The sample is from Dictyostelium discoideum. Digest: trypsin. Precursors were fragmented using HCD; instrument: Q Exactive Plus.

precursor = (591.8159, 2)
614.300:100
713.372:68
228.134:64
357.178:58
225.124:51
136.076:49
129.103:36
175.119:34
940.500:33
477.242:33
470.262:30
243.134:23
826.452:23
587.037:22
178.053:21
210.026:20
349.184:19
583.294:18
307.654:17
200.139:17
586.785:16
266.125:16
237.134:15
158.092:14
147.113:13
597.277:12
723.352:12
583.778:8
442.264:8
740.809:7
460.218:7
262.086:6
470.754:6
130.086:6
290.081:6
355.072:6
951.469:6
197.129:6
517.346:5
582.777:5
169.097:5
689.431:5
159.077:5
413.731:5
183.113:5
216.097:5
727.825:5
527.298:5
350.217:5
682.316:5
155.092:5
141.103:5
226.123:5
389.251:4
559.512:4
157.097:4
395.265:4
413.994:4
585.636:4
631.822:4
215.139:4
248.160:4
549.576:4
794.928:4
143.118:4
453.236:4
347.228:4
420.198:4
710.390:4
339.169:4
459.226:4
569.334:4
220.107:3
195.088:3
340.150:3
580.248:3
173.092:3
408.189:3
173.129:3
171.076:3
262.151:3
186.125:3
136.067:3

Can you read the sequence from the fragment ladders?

The precursor at m/z 591.8159 with charge 2+ has a neutral mass of 1181.617 Da.

y-ion series, C-terminus onward, starting at 19.018 (water plus a proton):
y1 175.119: +156.101 = R
y2 262.151: +87.032 = S
y3 349.184: +87.033 = S
y4 477.242: +128.058 = Q
y5 614.300: +137.058 = H
y6 713.372: +99.072 = V
y7 826.452: +113.080 = L/I
y8 940.500: +114.048 = N
Whole peptide (MH+) minus the last y ion: 242.12 = possibly E + L/I, or K + N (order not shown)

b ladder, starting at 1.007 for a proton, read from the N-terminus:
b2 243.134: +242.127 = possibly E + L/I, or K + N (order not shown)
b3 357.178: +114.044 = N
b4 470.262: +113.084 = L/I
b5 569.334: +99.072 = V

Sequence with mass gaps: (242.127 Da)NLVHQSSR. Each L may be isoleucine.

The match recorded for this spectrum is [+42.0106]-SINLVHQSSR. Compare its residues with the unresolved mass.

[+42.0106]-SI weighs 242.127, for the gap of 242.127.
Whole peptide: calculated 1181.615 Da, measured 1181.617.

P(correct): 0.99
Annotation:
mz,ion
175.119,y1 +R
262.151,y2 +S
349.184,y3 +S
477.242,y4 +Q
614.300,y5 +H
307.654,y5++
713.372,y6 +V
826.452,y7 +L
413.731,y7++
940.500,y8 +N
470.754,y8++
527.298,y9++ +I
243.134,b2 +[+42.0106]-SI
357.178,b3 +N
470.262,b4 +L
569.334,b5 +V
158.092,y1-NH3
459.226,y4-H2O
460.218,y4-NH3
597.277,y5-NH3
225.124,b2-H2O
339.169,b3-H2O
340.150,b3-NH3
453.236,b4-NH3
215.139,a2
442.264,a4
200.139,int(IN-CO)
216.097,int(QS)
228.134,int(IN)
237.134,int(VH)
266.125,int(HQ)
350.217,int(LVH)